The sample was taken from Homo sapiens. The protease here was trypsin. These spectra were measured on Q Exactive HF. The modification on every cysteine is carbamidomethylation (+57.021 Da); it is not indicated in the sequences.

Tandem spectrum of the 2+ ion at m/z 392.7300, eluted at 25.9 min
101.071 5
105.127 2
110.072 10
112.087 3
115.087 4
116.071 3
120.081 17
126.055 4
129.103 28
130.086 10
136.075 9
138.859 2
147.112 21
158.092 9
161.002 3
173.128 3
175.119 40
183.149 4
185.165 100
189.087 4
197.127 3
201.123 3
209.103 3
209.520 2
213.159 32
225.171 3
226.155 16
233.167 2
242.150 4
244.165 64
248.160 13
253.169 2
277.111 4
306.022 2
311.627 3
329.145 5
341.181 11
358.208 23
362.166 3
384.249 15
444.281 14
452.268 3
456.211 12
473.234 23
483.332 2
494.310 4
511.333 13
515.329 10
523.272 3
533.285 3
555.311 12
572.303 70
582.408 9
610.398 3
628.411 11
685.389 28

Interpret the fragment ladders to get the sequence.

From precursor m/z 392.7300 and charge 2+, the neutral mass comes to 783.445 Da.

Reading from the C-terminal end, the y series starts at water plus a proton (19.018):
y1 147.112: +128.094 = K
y2 244.165: +97.053 = P
y3 358.208: +114.043 = N
y4 473.234: +115.026 = D
y5 572.303: +99.069 = V
y6 685.389: +113.086 = L/I
Step from the last y ion to MH+: 99.06 = V

The peptide assignment is VLVDNPK, for which the calculated mass is 783.449 Da. Caveat: nothing in these steps tells L from I.

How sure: 90%
Annotation:
y1: 147.112
y2: 244.165
y3: 358.208
y4: 473.234
y5: 572.303
y6: 685.389
b2: 213.159
y1-H2O: 129.103
y1-NH3: 130.086
y2-H2O: 226.155
y3-NH3: 341.181
y4-NH3: 456.211
a2: 185.165
internal-VDN: 329.145